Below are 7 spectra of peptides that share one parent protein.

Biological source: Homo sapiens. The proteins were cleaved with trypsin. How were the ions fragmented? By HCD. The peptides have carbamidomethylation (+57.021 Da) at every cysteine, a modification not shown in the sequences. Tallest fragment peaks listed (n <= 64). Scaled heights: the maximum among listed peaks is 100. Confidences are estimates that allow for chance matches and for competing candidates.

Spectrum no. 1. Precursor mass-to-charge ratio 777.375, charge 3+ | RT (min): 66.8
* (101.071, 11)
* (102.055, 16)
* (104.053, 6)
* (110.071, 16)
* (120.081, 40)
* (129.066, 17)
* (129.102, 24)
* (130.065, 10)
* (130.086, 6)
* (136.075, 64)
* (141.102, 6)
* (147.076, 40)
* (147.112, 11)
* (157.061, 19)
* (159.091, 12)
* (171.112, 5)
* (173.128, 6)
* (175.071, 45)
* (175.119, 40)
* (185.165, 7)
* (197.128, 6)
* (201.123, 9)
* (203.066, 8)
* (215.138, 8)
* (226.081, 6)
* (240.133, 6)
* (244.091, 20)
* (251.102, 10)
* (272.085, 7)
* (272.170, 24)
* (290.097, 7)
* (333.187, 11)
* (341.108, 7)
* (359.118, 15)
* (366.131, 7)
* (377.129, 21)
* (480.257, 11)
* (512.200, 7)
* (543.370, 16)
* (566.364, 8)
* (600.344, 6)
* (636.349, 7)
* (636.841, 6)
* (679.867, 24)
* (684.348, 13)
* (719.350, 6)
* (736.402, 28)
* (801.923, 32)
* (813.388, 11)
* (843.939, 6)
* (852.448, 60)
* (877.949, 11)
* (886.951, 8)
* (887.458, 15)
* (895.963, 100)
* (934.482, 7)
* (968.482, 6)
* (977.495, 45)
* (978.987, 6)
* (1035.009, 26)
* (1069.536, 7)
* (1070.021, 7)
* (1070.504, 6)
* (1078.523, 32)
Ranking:
- SSSDYSTMLSHSFLEDVIRR [almost certain]
Labelled peaks:
* (101.071, 11) "?"
* (102.055, 16) "E immonium"
* (104.053, 6) "M immonium"
* (110.071, 16) "H immonium"
* (120.081, 40) "F immonium"
* (129.066, 17) "?"
* (129.102, 24) "?"
* (130.065, 10) "?"
* (130.086, 6) "?"
* (136.075, 64) "Y immonium"
* (141.102, 6) "?"
* (147.076, 40) "a_2+"
* (147.112, 11) "?"
* (157.061, 19) "b_2-H2O+"
* (159.091, 12) "?"
* (171.112, 5) "?"
* (173.128, 6) "internal-LS-CO"
* (175.071, 45) "b_2+"
* (175.119, 40) "y_1+"
* (185.165, 7) "?"
* (197.128, 6) "?"
* (201.123, 9) "internal-LS"
* (203.066, 8) "internal-SD"
* (215.138, 8) "?"
* (226.081, 6) "?"
* (240.133, 6) "?"
* (244.091, 20) "b_3-H2O+"
* (251.102, 10) "internal-YS"
* (272.085, 7) "internal-SSD-H2O"
* (272.170, 24) "?"
* (290.097, 7) "internal-SSD"
* (333.187, 11) "?"
* (341.108, 7) "?"
* (359.118, 15) "b_4-H2O+"
* (366.131, 7) "internal-SDY"
* (377.129, 21) "b_4+"
* (480.257, 11) "?"
* (512.200, 7) "?"
* (543.370, 16) "y_4+"
* (566.364, 8) "?"
* (600.344, 6) "?"
* (636.349, 7) "y_10++"
* (636.841, 6) "?"
* (679.867, 24) "y_11++"
* (684.348, 13) "?"
* (719.350, 6) "y_18+++"
* (736.402, 28) "y_12++"
* (801.923, 32) "y_13++"
* (813.388, 11) "?"
* (843.939, 6) "y_14-NH3++"
* (852.448, 60) "y_14++"
* (877.949, 11) "?"
* (886.951, 8) "y_15-H2O++"
* (887.458, 15) "y_15-NH3++"
* (895.963, 100) "y_15++"
* (934.482, 7) "?"
* (968.482, 6) "y_16-H2O++"
* (977.495, 45) "y_16++"
* (978.987, 6) "?"
* (1035.009, 26) "y_17++"
* (1069.536, 7) "?"
* (1070.021, 7) "?"
* (1070.504, 6) "?"
* (1078.523, 32) "?"

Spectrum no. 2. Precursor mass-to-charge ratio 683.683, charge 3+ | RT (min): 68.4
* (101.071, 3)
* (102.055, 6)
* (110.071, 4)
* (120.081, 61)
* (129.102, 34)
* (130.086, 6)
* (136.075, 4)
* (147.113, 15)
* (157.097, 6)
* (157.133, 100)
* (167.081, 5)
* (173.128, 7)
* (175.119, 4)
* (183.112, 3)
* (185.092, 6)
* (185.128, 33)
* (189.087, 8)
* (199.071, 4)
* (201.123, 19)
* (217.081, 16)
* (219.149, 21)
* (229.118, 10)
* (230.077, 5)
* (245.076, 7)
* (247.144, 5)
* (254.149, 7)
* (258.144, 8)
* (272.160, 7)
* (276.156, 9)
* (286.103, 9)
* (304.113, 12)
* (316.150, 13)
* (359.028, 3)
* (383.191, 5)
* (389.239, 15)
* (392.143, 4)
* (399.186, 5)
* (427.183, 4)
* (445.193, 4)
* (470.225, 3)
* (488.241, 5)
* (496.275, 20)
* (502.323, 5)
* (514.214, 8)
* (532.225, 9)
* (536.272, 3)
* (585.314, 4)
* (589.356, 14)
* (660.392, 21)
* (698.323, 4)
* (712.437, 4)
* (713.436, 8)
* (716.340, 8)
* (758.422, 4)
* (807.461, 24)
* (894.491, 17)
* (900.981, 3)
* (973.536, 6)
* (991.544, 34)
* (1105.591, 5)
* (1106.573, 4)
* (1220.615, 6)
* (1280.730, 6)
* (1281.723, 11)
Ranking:
- AISESLDIDNPSFASIIEK [almost certain]
Labelled peaks:
* (101.071, 3) "?"
* (102.055, 6) "E immonium"
* (110.071, 4) "?"
* (120.081, 61) "F immonium"
* (129.102, 34) "y_1-H2O+"
* (130.086, 6) "y_1-NH3+"
* (136.075, 4) "?"
* (147.113, 15) "y_1+"
* (157.097, 6) "internal-PS-CO"
* (157.133, 100) "a_2+"
* (167.081, 5) "internal-PS-H2O"
* (173.128, 7) "internal-IS-CO"
* (175.119, 4) "?"
* (183.112, 3) "internal-IS-H2O"
* (185.092, 6) "internal-PS"
* (185.128, 33) "b_2+"
* (189.087, 8) "internal-SE-CO"
* (199.071, 4) "internal-SE-H2O"
* (201.123, 19) "internal-IS"
* (217.081, 16) "internal-SE"
* (219.149, 21) "?"
* (229.118, 10) "internal-LD"
* (230.077, 5) "internal-DN"
* (245.076, 7) "?"
* (247.144, 5) "?"
* (254.149, 7) "b_3-H2O+"
* (258.144, 8) "y_2-H2O+"
* (272.160, 7) "b_3+"
* (276.156, 9) "y_2+"
* (286.103, 9) "internal-SES-H2O"
* (304.113, 12) "internal-SES"
* (316.150, 13) "internal-SLD"
* (359.028, 3) "?"
* (383.191, 5) "b_4-H2O+"
* (389.239, 15) "y_3+"
* (392.143, 4) "?"
* (399.186, 5) "?"
* (427.183, 4) "?"
* (445.193, 4) "internal-ESLD"
* (470.225, 3) "b_5-H2O+"
* (488.241, 5) "?"
* (496.275, 20) "y_9++"
* (502.323, 5) "y_4+"
* (514.214, 8) "?"
* (532.225, 9) "?"
* (536.272, 3) "?"
* (585.314, 4) "?"
* (589.356, 14) "y_5+"
* (660.392, 21) "y_6+"
* (698.323, 4) "?"
* (712.437, 4) "?"
* (713.436, 8) "?"
* (716.340, 8) "b_7+"
* (758.422, 4) "?"
* (807.461, 24) "y_7+"
* (894.491, 17) "y_8+"
* (900.981, 3) "?"
* (973.536, 6) "y_9-H2O+"
* (991.544, 34) "y_9+"
* (1105.591, 5) "y_10+"
* (1106.573, 4) "?"
* (1220.615, 6) "y_11+"
* (1280.730, 6) "?"
* (1281.723, 11) "?"

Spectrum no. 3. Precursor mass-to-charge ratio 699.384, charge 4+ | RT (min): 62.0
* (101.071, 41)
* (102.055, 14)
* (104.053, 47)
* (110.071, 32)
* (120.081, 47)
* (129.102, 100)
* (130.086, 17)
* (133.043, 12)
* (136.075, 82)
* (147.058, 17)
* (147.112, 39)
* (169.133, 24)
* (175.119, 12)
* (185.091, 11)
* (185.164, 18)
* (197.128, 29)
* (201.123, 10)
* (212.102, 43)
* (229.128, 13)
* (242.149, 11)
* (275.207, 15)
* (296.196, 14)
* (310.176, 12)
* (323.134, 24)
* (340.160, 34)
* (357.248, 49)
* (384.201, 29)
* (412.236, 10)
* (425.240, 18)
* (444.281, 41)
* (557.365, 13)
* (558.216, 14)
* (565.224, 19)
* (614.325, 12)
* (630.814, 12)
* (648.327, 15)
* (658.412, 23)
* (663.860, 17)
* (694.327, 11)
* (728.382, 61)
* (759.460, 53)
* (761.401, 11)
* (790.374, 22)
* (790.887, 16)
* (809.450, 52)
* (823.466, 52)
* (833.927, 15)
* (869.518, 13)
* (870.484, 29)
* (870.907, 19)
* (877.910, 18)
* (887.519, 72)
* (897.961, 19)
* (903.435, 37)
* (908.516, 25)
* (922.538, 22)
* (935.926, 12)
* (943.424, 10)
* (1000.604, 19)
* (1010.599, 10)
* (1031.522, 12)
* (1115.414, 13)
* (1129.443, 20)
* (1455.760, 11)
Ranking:
- VFHYENLKPVVEPNQIQTTISPLK [almost certain]
Labelled peaks:
* (101.071, 41) "Q immonium"
* (102.055, 14) "E immonium"
* (104.053, 47) "?"
* (110.071, 32) "H immonium"
* (120.081, 47) "F immonium"
* (129.102, 100) "y_1-H2O+"
* (130.086, 17) "y_1-NH3+"
* (133.043, 12) "?"
* (136.075, 82) "Y immonium"
* (147.058, 17) "?"
* (147.112, 39) "y_1+"
* (169.133, 24) "internal-PV-CO"
* (175.119, 12) "?"
* (185.091, 11) "internal-SP"
* (185.164, 18) "?"
* (197.128, 29) "internal-PV"
* (201.123, 10) "internal-IS"
* (212.102, 43) "internal-PN"
* (229.128, 13) "?"
* (242.149, 11) "internal-QI"
* (275.207, 15) "?"
* (296.196, 14) "internal-PVV"
* (310.176, 12) "?"
* (323.134, 24) "?"
* (340.160, 34) "internal-PNQ"
* (357.248, 49) "y_3+"
* (384.201, 29) "b_3+"
* (412.236, 10) "?"
* (425.240, 18) "internal-PVVE"
* (444.281, 41) "y_4+"
* (557.365, 13) "y_5+"
* (558.216, 14) "?"
* (565.224, 19) "?"
* (614.325, 12) "b_10++"
* (630.814, 12) "?"
* (648.327, 15) "?"
* (658.412, 23) "y_6+"
* (663.860, 17) "b_11++"
* (694.327, 11) "?"
* (728.382, 61) "b_12++"
* (759.460, 53) "y_7+"
* (761.401, 11) "?"
* (790.374, 22) "?"
* (790.887, 16) "?"
* (809.450, 52) "?"
* (823.466, 52) "?"
* (833.927, 15) "b_14++"
* (869.518, 13) "?"
* (870.484, 29) "y_8-NH3+"
* (870.907, 19) "?"
* (877.910, 18) "?"
* (887.519, 72) "y_8+"
* (897.961, 19) "b_15++"
* (903.435, 37) "b_7+"
* (908.516, 25) "?"
* (922.538, 22) "?"
* (935.926, 12) "?"
* (943.424, 10) "?"
* (1000.604, 19) "y_9+"
* (1010.599, 10) "?"
* (1031.522, 12) "b_8+"
* (1115.414, 13) "?"
* (1129.443, 20) "?"
* (1455.760, 11) "b_12+"

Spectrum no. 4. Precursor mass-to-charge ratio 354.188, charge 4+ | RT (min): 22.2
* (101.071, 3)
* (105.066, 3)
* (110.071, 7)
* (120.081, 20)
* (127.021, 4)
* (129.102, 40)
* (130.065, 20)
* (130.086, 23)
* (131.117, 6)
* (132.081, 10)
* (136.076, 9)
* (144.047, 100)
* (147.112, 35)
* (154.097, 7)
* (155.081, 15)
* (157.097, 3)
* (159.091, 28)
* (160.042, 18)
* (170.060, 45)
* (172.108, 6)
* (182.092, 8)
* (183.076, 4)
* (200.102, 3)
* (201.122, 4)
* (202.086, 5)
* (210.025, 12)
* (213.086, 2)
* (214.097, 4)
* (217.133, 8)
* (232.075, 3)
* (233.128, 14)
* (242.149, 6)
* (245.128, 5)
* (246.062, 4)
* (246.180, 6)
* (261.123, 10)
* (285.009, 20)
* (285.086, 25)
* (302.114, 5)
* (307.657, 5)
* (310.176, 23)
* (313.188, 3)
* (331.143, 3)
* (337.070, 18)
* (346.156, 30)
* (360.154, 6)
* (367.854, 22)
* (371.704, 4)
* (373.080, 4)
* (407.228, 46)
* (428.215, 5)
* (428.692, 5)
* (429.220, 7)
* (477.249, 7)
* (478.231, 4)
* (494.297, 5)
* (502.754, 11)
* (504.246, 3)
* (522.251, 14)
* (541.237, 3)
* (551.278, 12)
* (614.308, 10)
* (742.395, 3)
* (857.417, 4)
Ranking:
- IQAPFN(deam)KHCAVK [almost certain]
Labelled peaks:
* (101.071, 3) "Q immonium"
* (105.066, 3) "?"
* (110.071, 7) "H immonium"
* (120.081, 20) "F immonium"
* (127.021, 4) "?"
* (129.102, 40) "y_1-H2O+"
* (130.065, 20) "?"
* (130.086, 23) "y_1-NH3+"
* (131.117, 6) "?"
* (132.081, 10) "?"
* (136.076, 9) "?"
* (144.047, 100) "?"
* (147.112, 35) "y_1+"
* (154.097, 7) "?"
* (155.081, 15) "?"
* (157.097, 3) "?"
* (159.091, 28) "?"
* (160.042, 18) "?"
* (170.060, 45) "?"
* (172.108, 6) "?"
* (182.092, 8) "?"
* (183.076, 4) "?"
* (200.102, 3) "?"
* (201.122, 4) "?"
* (202.086, 5) "?"
* (210.025, 12) "?"
* (213.086, 2) "?"
* (214.097, 4) "?"
* (217.133, 8) "?"
* (232.075, 3) "?"
* (233.128, 14) "?"
* (242.149, 6) "b_2+"
* (245.128, 5) "?"
* (246.062, 4) "?"
* (246.180, 6) "y_2+"
* (261.123, 10) "?"
* (285.009, 20) "?"
* (285.086, 25) "?"
* (302.114, 5) "?"
* (307.657, 5) "y_5++"
* (310.176, 23) "?"
* (313.188, 3) "b_3+"
* (331.143, 3) "internal-CAV"
* (337.070, 18) "?"
* (346.156, 30) "?"
* (360.154, 6) "internal-PFN(deam)"
* (367.854, 22) "y_9+++"
* (371.704, 4) "y_6++"
* (373.080, 4) "?"
* (407.228, 46) "?"
* (428.215, 5) "?"
* (428.692, 5) "?"
* (429.220, 7) "y_7++"
* (477.249, 7) "y_4+"
* (478.231, 4) "?"
* (494.297, 5) "?"
* (502.754, 11) "y_8++"
* (504.246, 3) "?"
* (522.251, 14) "?"
* (541.237, 3) "?"
* (551.278, 12) "y_9++"
* (614.308, 10) "y_5+"
* (742.395, 3) "y_6+"
* (857.417, 4) "y_7+"

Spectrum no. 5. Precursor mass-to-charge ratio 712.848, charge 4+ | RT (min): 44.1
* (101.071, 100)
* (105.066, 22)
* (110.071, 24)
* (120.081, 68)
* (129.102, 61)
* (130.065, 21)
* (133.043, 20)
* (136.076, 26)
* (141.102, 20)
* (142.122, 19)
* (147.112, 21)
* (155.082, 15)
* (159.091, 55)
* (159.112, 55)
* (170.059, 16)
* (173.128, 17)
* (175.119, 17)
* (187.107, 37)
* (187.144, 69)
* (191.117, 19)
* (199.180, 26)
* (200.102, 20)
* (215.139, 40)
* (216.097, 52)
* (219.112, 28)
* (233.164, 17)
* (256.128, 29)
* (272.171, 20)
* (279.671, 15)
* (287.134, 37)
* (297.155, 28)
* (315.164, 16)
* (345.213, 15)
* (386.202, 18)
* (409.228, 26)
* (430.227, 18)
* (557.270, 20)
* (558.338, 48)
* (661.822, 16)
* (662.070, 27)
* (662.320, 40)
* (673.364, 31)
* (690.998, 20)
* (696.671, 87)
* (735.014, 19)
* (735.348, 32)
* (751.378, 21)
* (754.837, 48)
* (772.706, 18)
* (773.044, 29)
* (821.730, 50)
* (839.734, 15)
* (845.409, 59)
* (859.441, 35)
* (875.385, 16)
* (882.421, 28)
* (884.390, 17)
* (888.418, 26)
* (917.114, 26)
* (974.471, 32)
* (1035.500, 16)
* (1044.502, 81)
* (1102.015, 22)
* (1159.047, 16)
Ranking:
- VSQAFLDPSKEEKETNADWDGRPTK [almost certain]
Labelled peaks:
* (101.071, 100) "Q immonium"
* (105.066, 22) "?"
* (110.071, 24) "?"
* (120.081, 68) "F immonium"
* (129.102, 61) "y_1-H2O+"
* (130.065, 21) "?"
* (133.043, 20) "?"
* (136.076, 26) "?"
* (141.102, 20) "?"
* (142.122, 19) "?"
* (147.112, 21) "y_1+"
* (155.082, 15) "?"
* (159.091, 55) "W immonium"
* (159.112, 55) "a_2+"
* (170.059, 16) "?"
* (173.128, 17) "?"
* (175.119, 17) "?"
* (187.107, 37) "b_2+"
* (187.144, 69) "?"
* (191.117, 19) "internal-AF-CO"
* (199.180, 26) "?"
* (200.102, 20) "internal-QA"
* (215.139, 40) "?"
* (216.097, 52) "internal-SQ"
* (219.112, 28) "internal-AF"
* (233.164, 17) "?"
* (256.128, 29) "?"
* (272.171, 20) "?"
* (279.671, 15) "y_5++"
* (287.134, 37) "internal-SQA"
* (297.155, 28) "b_3-H2O+"
* (315.164, 16) "b_3+"
* (345.213, 15) "y_3+"
* (386.202, 18) "b_4+"
* (409.228, 26) "?"
* (430.227, 18) "y_7++"
* (557.270, 20) "?"
* (558.338, 48) "y_5+"
* (661.822, 16) "?"
* (662.070, 27) "?"
* (662.320, 40) "?"
* (673.364, 31) "y_6+"
* (690.998, 20) "?"
* (696.671, 87) "y_18+++"
* (735.014, 19) "y_19+++"
* (735.348, 32) "y_19+++ isotope"
* (751.378, 21) "?"
* (754.837, 48) "?"
* (772.706, 18) "y_20+++"
* (773.044, 29) "y_20+++ isotope"
* (821.730, 50) "y_21+++"
* (839.734, 15) "?"
* (845.409, 59) "b_15++"
* (859.441, 35) "y_7+"
* (875.385, 16) "?"
* (882.421, 28) "?"
* (884.390, 17) "?"
* (888.418, 26) "y_15++"
* (917.114, 26) "y_24+++"
* (974.471, 32) "y_8+"
* (1035.500, 16) "y_18-H2O++"
* (1044.502, 81) "y_18++"
* (1102.015, 22) "y_19++"
* (1159.047, 16) "?"

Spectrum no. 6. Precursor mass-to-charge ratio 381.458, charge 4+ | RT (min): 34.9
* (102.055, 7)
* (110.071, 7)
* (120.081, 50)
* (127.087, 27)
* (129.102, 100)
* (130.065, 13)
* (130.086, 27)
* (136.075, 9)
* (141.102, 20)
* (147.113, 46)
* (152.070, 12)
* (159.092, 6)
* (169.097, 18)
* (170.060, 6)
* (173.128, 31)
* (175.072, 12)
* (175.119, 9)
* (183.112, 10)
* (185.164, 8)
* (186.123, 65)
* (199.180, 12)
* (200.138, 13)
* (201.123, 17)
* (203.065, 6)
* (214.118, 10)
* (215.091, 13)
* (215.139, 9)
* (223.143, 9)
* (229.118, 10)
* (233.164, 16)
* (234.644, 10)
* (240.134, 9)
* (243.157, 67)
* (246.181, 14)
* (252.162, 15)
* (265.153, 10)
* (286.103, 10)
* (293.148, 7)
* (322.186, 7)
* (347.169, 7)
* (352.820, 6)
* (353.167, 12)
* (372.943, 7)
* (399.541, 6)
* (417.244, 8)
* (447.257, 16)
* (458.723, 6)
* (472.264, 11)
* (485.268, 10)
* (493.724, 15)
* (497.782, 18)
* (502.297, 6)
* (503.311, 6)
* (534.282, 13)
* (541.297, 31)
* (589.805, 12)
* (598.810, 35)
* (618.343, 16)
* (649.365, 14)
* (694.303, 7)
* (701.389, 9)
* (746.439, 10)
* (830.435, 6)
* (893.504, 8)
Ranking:
- NVLDSTFKDEKVK [almost certain]
Labelled peaks:
* (102.055, 7) "E immonium"
* (110.071, 7) "?"
* (120.081, 50) "F immonium"
* (127.087, 27) "?"
* (129.102, 100) "y_1-H2O+"
* (130.065, 13) "?"
* (130.086, 27) "y_1-NH3+"
* (136.075, 9) "?"
* (141.102, 20) "?"
* (147.113, 46) "y_1+"
* (152.070, 12) "?"
* (159.092, 6) "?"
* (169.097, 18) "?"
* (170.060, 6) "?"
* (173.128, 31) "?"
* (175.072, 12) "internal-DS-CO"
* (175.119, 9) "?"
* (183.112, 10) "?"
* (185.164, 8) "?"
* (186.123, 65) "a_2+"
* (199.180, 12) "?"
* (200.138, 13) "?"
* (201.123, 17) "internal-LD-CO"
* (203.065, 6) "internal-DS"
* (214.118, 10) "b_2+"
* (215.091, 13) "?"
* (215.139, 9) "?"
* (223.143, 9) "?"
* (229.118, 10) "internal-LD"
* (233.164, 16) "?"
* (234.644, 10) "?"
* (240.134, 9) "?"
* (243.157, 67) "y_4-H2O++"
* (246.181, 14) "y_2+"
* (252.162, 15) "y_4++"
* (265.153, 10) "?"
* (286.103, 10) "?"
* (293.148, 7) "?"
* (322.186, 7) "?"
* (347.169, 7) "?"
* (352.820, 6) "?"
* (353.167, 12) "?"
* (372.943, 7) "?"
* (399.541, 6) "y_10+++"
* (417.244, 8) "?"
* (447.257, 16) "y_7++"
* (458.723, 6) "?"
* (472.264, 11) "?"
* (485.268, 10) "?"
* (493.724, 15) "?"
* (497.782, 18) "y_8++"
* (502.297, 6) "?"
* (503.311, 6) "?"
* (534.282, 13) "?"
* (541.297, 31) "y_9++"
* (589.805, 12) "y_10-H2O++"
* (598.810, 35) "y_10++"
* (618.343, 16) "y_5+"
* (649.365, 14) "?"
* (694.303, 7) "?"
* (701.389, 9) "?"
* (746.439, 10) "y_6+"
* (830.435, 6) "?"
* (893.504, 8) "y_7+"

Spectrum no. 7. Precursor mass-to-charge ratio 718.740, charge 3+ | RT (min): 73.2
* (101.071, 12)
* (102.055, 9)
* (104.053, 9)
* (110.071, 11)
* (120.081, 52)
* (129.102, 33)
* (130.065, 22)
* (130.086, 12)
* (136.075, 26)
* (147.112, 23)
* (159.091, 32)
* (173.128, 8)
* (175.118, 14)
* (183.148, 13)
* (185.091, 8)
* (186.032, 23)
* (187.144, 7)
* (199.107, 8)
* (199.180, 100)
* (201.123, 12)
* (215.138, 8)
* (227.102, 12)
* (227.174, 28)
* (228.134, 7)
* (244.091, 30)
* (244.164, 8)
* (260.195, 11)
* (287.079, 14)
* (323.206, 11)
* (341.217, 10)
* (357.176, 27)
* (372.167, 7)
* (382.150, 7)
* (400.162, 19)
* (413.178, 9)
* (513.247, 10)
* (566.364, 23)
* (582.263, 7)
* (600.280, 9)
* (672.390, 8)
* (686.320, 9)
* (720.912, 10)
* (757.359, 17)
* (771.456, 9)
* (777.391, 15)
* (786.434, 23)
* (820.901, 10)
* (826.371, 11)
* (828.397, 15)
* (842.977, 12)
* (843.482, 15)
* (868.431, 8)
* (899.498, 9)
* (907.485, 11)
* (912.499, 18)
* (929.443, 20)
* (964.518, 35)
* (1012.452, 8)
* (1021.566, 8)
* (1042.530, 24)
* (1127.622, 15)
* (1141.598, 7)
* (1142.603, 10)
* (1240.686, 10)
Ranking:
- LINEIMSIISKHEICIIK [almost certain]
Labelled peaks:
* (101.071, 12) "?"
* (102.055, 9) "E immonium"
* (104.053, 9) "M immonium"
* (110.071, 11) "H immonium"
* (120.081, 52) "?"
* (129.102, 33) "y_1-H2O+"
* (130.065, 22) "?"
* (130.086, 12) "y_1-NH3+"
* (136.075, 26) "?"
* (147.112, 23) "y_1+"
* (159.091, 32) "?"
* (173.128, 8) "?"
* (175.118, 14) "?"
* (183.148, 13) "?"
* (185.091, 8) "?"
* (186.032, 23) "?"
* (187.144, 7) "y_3++"
* (199.107, 8) "?"
* (199.180, 100) "a_2+"
* (201.123, 12) "?"
* (215.138, 8) "?"
* (227.102, 12) "?"
* (227.174, 28) "b_2+"
* (228.134, 7) "?"
* (244.091, 30) "?"
* (244.164, 8) "?"
* (260.195, 11) "y_2+"
* (287.079, 14) "?"
* (323.206, 11) "b_3-H2O+"
* (341.217, 10) "b_3+"
* (357.176, 27) "internal-INE"
* (372.167, 7) "?"
* (382.150, 7) "?"
* (400.162, 19) "?"
* (413.178, 9) "?"
* (513.247, 10) "?"
* (566.364, 23) "?"
* (582.263, 7) "?"
* (600.280, 9) "?"
* (672.390, 8) "?"
* (686.320, 9) "?"
* (720.912, 10) "y_12++"
* (757.359, 17) "?"
* (771.456, 9) "?"
* (777.391, 15) "?"
* (786.434, 23) "y_13++"
* (820.901, 10) "?"
* (826.371, 11) "?"
* (828.397, 15) "?"
* (842.977, 12) "y_14++"
* (843.482, 15) "y_14++ isotope"
* (868.431, 8) "?"
* (899.498, 9) "?"
* (907.485, 11) "y_15++"
* (912.499, 18) "y_7+"
* (929.443, 20) "?"
* (964.518, 35) "y_16++"
* (1012.452, 8) "?"
* (1021.566, 8) "?"
* (1042.530, 24) "?"
* (1127.622, 15) "y_9+"
* (1141.598, 7) "?"
* (1142.603, 10) "?"
* (1240.686, 10) "y_10+"

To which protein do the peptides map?
Fibrous sheath-interacting protein 2 (FSIP2, Q5CZC0).